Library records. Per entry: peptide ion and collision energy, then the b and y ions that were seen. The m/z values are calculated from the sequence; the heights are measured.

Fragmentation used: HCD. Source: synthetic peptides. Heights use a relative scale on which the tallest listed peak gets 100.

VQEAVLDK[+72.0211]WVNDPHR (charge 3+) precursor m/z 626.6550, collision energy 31
175.119 Th / 43 "y1"
205.119 Th / 7 "y3(2+)"
228.134 Th / 64 "b2"
357.177 Th / 51 "b3"
409.231 Th / 100 "y3"
428.214 Th / 35 "b4"
524.258 Th / 18 "y4"
527.282 Th / 7 "b5"
562.286 Th / 18 "y8(2+)"
571.298 Th / 67 "b9(2+)"
638.300 Th / 60 "y5"
640.366 Th / 4 "b6"
676.341 Th / 23 "y10(2+)"
677.854 Th / 3 "b11(2+)"
725.875 Th / 4 "y11(2+)"
735.367 Th / 8 "b12(2+)"
737.369 Th / 55 "y6"
783.894 Th / 6 "b13(2+)"
852.423 Th / 3 "b14(2+)"
889.945 Th / 16 "y14(2+)"
923.448 Th / 66 "y7"
1123.564 Th / 22 "y8"
1238.591 Th / 14 "y9"
1351.675 Th / 28 "y10"

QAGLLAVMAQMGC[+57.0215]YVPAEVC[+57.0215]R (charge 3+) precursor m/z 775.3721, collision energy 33
175.119 Th / 18 "y1"
200.103 Th / 5 "b2"
335.150 Th / 4 "y2"
366.179 Th / 11 "y6(2+)"
370.208 Th / 3 "b4"
415.713 Th / 2 "y7(2+)"
434.218 Th / 5 "y3"
554.330 Th / 6 "b6"
563.261 Th / 6 "y4"
634.298 Th / 9 "y5"
653.398 Th / 11 "b7"
731.350 Th / 100 "y6"
784.439 Th / 5 "b8"
830.419 Th / 17 "y7"
855.476 Th / 3 "b9"
983.534 Th / 8 "b10"
993.482 Th / 14 "y8"
1153.513 Th / 3 "y9"
1171.596 Th / 3 "b12"
1210.534 Th / 19 "y10"
1331.627 Th / 4 "b13"
1341.575 Th / 6 "y11"

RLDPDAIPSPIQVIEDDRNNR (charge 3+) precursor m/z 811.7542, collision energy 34
175.119 Th / 28 "y1"
280.157 Th / 26 "y4(2+)"
289.162 Th / 7 "y2"
337.670 Th / 19 "y5(2+)"
385.219 Th / 100 "b3"
395.184 Th / 6 "y6(2+)"
403.205 Th / 7 "y3"
559.306 Th / 8 "y4"
597.299 Th / 21 "b5"
668.336 Th / 11 "b6"
674.333 Th / 6 "y5"
734.879 Th / 8 "y12(2+)"
781.420 Th / 22 "b7"
789.360 Th / 3 "y6"
826.921 Th / 21 "y14(2+)"
918.982 Th / 27 "y16(2+)"
965.505 Th / 11 "b9"
1016.029 Th / 5 "b18(2+)"
1025.022 Th / 63 "y18(2+)"
1130.555 Th / 5 "y9"
1139.077 Th / 3 "y20(2+)"
1175.642 Th / 4 "b11"
1759.922 Th / 4 "b16"
1874.949 Th / 5 "b17"

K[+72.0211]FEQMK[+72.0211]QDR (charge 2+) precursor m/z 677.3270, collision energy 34
175.119 Th / 24 "y1"
290.146 Th / 8 "y2"
348.192 Th / 20 "b2"
375.184 Th / 1 "y5(2+)"
418.204 Th / 15 "y3"
477.234 Th / 19 "b3"
605.293 Th / 4 "b4"
618.321 Th / 24 "y4"
736.333 Th / 2 "b5"
749.361 Th / 31 "y5"
877.420 Th / 37 "y6"
936.450 Th / 1 "b6"
1006.462 Th / 100 "y7"
1153.531 Th / 46 "y8"

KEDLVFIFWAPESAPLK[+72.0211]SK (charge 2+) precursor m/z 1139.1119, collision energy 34
147.113 Th / 5 "y1"
234.145 Th / 11 "y2"
258.145 Th / 12 "b2"
373.172 Th / 18 "b3"
434.261 Th / 31 "y3"
486.256 Th / 13 "b4"
547.345 Th / 5 "y4"
585.324 Th / 20 "b5"
644.398 Th / 100 "y5"
715.435 Th / 14 "y6"
732.393 Th / 20 "b6"
802.467 Th / 15 "y7"
845.477 Th / 12 "b7"
931.509 Th / 2 "y8"
992.545 Th / 8 "b8"
1010.543 Th / 5 "y17(2+)"
1028.562 Th / 59 "y9"
1099.599 Th / 24 "y10"
1178.625 Th / 4 "b9"
1249.662 Th / 7 "b10"
1285.679 Th / 11 "y11"
1432.747 Th / 12 "y12"
1545.831 Th / 4 "y13"
1692.900 Th / 2 "y14"

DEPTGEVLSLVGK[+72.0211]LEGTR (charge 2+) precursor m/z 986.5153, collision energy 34
175.119 Th / 9 "y1"
245.077 Th / 7 "b2"
276.167 Th / 2 "y2"
333.188 Th / 23 "y3"
342.130 Th / 3 "b3"
443.177 Th / 3 "b4"
462.231 Th / 12 "y4"
500.199 Th / 5 "b5"
575.315 Th / 18 "y5"
629.241 Th / 12 "b6"
728.310 Th / 11 "b7"
775.431 Th / 12 "y6"
832.452 Th / 78 "y7"
841.394 Th / 5 "b8"
864.481 Th / 5 "y16(2+)"
928.426 Th / 4 "b9"
931.521 Th / 61 "y8"
1041.510 Th / 2 "b10"
1044.605 Th / 34 "y9"
1131.637 Th / 100 "y10"
1140.578 Th / 1 "b11"
1197.600 Th / 1 "b12"
1244.721 Th / 92 "y11"
1343.789 Th / 43 "y12"
1472.832 Th / 10 "y13"
1529.853 Th / 23 "y14"
1630.901 Th / 9 "y15"
1727.954 Th / 5 "y16"

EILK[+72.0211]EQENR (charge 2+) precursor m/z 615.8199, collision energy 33
175.119 Th / 9 "y1"
243.134 Th / 27 "b2"
289.162 Th / 17 "y2"
356.218 Th / 2 "b3"
418.204 Th / 13 "y3"
438.215 Th / 12 "y6(2+)"
494.757 Th / 12 "y7(2+)"
546.263 Th / 37 "y4"
551.299 Th / 1 "y8(2+)"
556.334 Th / 1 "b4"
675.306 Th / 100 "y5"
685.377 Th / 1 "b5"
875.422 Th / 82 "y6"
942.478 Th / 1 "b7"
988.506 Th / 74 "y7"
1101.590 Th / 1 "y8"

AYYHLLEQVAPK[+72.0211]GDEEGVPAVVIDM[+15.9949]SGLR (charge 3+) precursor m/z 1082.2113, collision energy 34
175.119 Th / 33 "y1"
288.203 Th / 6 "y2"
345.224 Th / 6 "y3"
432.257 Th / 7 "y4"
535.230 Th / 19 "b4"
579.292 Th / 12 "y5"
587.318 Th / 11 "y11(2+)"
648.314 Th / 33 "b5"
694.319 Th / 18 "y6"
761.398 Th / 16 "b6"
794.406 Th / 26 "y15(2+)"
807.403 Th / 22 "y7"
890.441 Th / 25 "b7"
906.471 Th / 24 "y8"
1005.540 Th / 16 "y9"
1018.499 Th / 34 "b8"
1029.015 Th / 7 "y19(2+)"
1076.577 Th / 10 "y10"
1117.568 Th / 38 "b9"
1173.630 Th / 100 "y11"
1188.605 Th / 49 "b10"
1329.719 Th / 9 "y13"
1458.762 Th / 5 "y14"
1972.929 Th / 5 "b17"

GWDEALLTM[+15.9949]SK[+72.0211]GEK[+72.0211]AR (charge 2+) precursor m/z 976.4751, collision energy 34
175.119 Th / 82 "y1"
244.108 Th / 25 "b2"
246.156 Th / 17 "y2"
359.135 Th / 38 "b3"
446.272 Th / 54 "y3"
488.178 Th / 18 "b4"
559.215 Th / 26 "b5"
632.336 Th / 68 "y5"
672.299 Th / 20 "b6"
832.452 Th / 18 "y6"
919.484 Th / 70 "y7"
1066.520 Th / 29 "y8"
1167.567 Th / 100 "y9"
1280.651 Th / 77 "y10"
1393.736 Th / 35 "y11"
1464.773 Th / 15 "y12"

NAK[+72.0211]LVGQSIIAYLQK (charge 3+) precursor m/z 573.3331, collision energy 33
147.113 Th / 14 "y1"
186.087 Th / 17 "b2"
275.171 Th / 21 "y2"
328.192 Th / 5 "b6(2+)"
368.224 Th / 3 "y6(2+)"
386.203 Th / 66 "b3"
388.255 Th / 22 "y3"
435.738 Th / 3 "b8(2+)"
499.287 Th / 53 "b4"
551.319 Th / 37 "y4"
598.356 Th / 39 "b5"
622.356 Th / 65 "y5"
655.377 Th / 9 "b6"
735.440 Th / 100 "y6"
783.436 Th / 5 "b7"
848.524 Th / 14 "y7"
870.468 Th / 13 "b8"
935.556 Th / 17 "y8"
1120.636 Th / 4 "y10"